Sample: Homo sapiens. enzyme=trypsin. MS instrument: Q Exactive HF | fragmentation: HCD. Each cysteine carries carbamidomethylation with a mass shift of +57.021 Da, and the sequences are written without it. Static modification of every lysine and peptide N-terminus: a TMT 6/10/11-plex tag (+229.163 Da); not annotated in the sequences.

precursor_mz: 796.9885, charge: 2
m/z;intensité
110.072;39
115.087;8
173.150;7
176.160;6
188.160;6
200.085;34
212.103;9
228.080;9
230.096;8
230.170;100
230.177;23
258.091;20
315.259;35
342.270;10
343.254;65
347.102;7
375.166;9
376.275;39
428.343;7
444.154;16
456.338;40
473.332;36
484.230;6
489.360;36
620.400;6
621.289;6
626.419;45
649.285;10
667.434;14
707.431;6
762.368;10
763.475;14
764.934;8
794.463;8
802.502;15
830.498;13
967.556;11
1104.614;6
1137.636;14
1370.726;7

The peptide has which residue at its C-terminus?
Lysine, symbol K.

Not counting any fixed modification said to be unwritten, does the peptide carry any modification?
Nope.

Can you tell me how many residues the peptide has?
The peptide has 9 residues.

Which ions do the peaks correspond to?
376.275 y1 +K | 489.360 y2 +L | 626.419 y3 +H | 763.475 y4 +H | 1137.636 y7 +PNY | 343.254 b1 +I | 456.338 b2 +L | 667.434 b4 +PN | 830.498 b5 +Y | 967.556 b6 +H | 1104.614 b7 +H | 315.259 a1 | 428.343 a2 | 802.502 a5 | 212.103 PN internal | 375.166 PNY internal | 649.285 PNYHH internal | 762.368 PNYHHL internal | 110.072 imm H | 230.170 tag ion

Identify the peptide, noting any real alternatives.
ILPNYHHLK (0.99)

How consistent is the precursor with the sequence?
Taking 796.9875 as the calculated m/z, the error equals +1.3 ppm.

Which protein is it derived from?
Dynactin subunit 6 (DCTN6, O00399), residues 170 to 178.